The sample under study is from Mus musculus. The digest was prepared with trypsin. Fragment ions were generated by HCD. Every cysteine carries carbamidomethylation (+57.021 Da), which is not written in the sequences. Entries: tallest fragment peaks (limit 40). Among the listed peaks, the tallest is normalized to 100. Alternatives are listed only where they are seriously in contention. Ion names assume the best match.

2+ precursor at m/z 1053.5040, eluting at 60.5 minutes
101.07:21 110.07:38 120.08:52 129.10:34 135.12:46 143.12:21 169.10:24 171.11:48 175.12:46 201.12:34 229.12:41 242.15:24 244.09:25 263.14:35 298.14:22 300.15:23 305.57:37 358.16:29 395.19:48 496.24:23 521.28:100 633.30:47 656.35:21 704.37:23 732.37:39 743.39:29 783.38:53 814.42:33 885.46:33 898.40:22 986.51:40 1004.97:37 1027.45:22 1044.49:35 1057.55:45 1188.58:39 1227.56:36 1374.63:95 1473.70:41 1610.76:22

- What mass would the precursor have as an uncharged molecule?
  The neutral mass is 2104.993 Da, from (m/z − 1.00728) × 2.

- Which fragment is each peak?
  {"175.12": "y1", "521.28": "y4", "783.38": "y6", "898.40": "y7", "1027.45": "y8", "1227.56": "y10", "1374.63": "y11", "1473.70": "y12", "1610.76": "y13", "1004.97": "y17(2+)", "395.19": "b4", "496.24": "b5", "633.30": "b6", "732.37": "b7", "704.37": "a7", "1044.49": "precursor-H2O(2+)", "169.10": "internal-PA", "201.12": "internal-TV", "229.12": "internal-VE", "298.14": "internal-PAE", "101.07": "imm. Q", "110.07": "imm. H", "120.08": "imm. F"}

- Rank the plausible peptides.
  PPAETHVFTVEDFDAFQR (prob. 0.99)

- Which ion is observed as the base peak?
  What appears at m/z 521.28 is y4, namely the last 4 residues (AFQR), charge 1+.

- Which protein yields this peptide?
  Collagen alpha-1(XII) chain (Col12a1, Q60847), residues 590 to 607.